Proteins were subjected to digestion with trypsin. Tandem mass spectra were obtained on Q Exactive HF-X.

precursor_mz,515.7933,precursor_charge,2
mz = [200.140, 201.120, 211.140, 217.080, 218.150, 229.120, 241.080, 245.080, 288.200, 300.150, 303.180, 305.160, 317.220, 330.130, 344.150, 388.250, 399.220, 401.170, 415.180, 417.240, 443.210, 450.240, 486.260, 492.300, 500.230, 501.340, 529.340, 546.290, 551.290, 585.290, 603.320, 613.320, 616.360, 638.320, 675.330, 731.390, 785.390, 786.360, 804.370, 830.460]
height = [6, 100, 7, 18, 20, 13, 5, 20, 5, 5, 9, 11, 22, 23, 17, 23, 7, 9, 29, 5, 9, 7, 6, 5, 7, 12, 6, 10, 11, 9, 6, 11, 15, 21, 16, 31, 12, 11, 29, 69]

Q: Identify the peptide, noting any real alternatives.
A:
1) TVVDDIAVAK, 99%

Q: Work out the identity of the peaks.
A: y2+ = 218.150 | y3+ = 317.220 | y4+ = 388.250 | y5+ = 501.340 | y6+ = 616.360 | y7+ = 731.390 | y8+ = 830.460 | b2+ = 201.120 | y2-H2O+ = 200.140 | int VDD = 330.130 | int DIAV = 399.220 | int DDIA = 415.180 | int VDDI = 443.210

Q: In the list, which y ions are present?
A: y2, y3, y4, y5, y6, y7 and y8.

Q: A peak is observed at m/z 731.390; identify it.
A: m/z 731.390 represents y7+, namely the last 7 residues (DDIAVAK), charge 1+.

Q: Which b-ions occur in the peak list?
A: b2.